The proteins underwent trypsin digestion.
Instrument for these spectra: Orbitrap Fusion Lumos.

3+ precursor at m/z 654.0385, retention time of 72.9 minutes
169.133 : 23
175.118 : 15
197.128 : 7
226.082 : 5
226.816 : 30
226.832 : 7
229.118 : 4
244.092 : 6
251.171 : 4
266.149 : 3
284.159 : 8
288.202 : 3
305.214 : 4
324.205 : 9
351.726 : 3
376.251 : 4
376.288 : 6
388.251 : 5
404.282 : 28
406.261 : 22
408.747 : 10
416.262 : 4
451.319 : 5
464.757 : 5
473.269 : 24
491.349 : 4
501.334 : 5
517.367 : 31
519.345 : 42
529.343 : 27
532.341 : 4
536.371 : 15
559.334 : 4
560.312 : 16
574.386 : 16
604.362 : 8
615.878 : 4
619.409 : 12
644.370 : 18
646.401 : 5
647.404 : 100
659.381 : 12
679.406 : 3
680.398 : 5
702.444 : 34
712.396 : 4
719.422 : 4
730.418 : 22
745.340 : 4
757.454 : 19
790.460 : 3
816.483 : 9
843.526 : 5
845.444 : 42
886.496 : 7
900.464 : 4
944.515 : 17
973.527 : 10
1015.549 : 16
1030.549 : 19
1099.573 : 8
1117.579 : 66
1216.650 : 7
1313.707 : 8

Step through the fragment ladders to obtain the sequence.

Precursor m/z = 654.0385, charge = 3+, neutral mass = 1959.094 Da.

We read the y series from the C-terminus, starting from water plus a proton (19.018):
y1 175.118: +156.100 = R
y2 288.202: +113.084 = L/I
y3 416.262: +128.060 = Q
y4 529.343: +113.081 = L/I
y5 644.370: +115.027 = D
y6 757.454: +113.084 = L/I
y7 886.496: +129.042 = E
y8 973.527: +87.031 = S
y9 1030.549: +57.022 = G
y10 1117.579: +87.030 = S
y11 1216.650: +99.071 = V
y12 1313.707: +97.057 = P
Difference between MH+ and the last y ion: 646.39 = possibly R + W, after taking off the terminal +304.21 (order not shown)

The b series goes from the N-terminus, and its starting value is a proton (1.007):
b1 406.261: +405.254 = T with the terminal +304.21
b2 519.345: +113.084 = L/I
b3 647.404: +128.059 = Q
b5 843.526: +196.122 = possibly P + V (order not shown)

Spectrum assigned to [TMTpro]-TLQPVSGSEIDLQLR (calc. 1959.096 Da). The ladders do not distinguish L from I.

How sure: 0.99
Fragment ions: int. PV-28 at 169.133; y1 at 175.118; int. PV at 197.128; int. ID at 229.118; int. PVS-18 at 266.149; int. PVS at 284.159; y2 at 288.202; whole tag at 305.214; b1 at 406.261; y3 at 416.262; a2 at 491.349; b2-18 at 501.334; b2 at 519.345; y4 at 529.343; a3 at 619.409; y5 at 644.370; b3 at 647.404; y6 at 757.454; b5 at 843.526; y7 at 886.496; y8 at 973.527; y9 at 1030.549; y10-18 at 1099.573; y10 at 1117.579; y11 at 1216.650; y12 at 1313.707
Further peaks fit a co-eluting peptide: [TMTpro]-VIGQNEAVDAVSNAIR, 3+, precursor 654.03. Ions: b2 at 517.367; y5 at 560.312; b3 at 574.386; y6 at 659.381; b4 at 702.444; y7 at 730.418; b5 at 816.483; y8 at 845.444; y9 at 944.515; y10 at 1015.549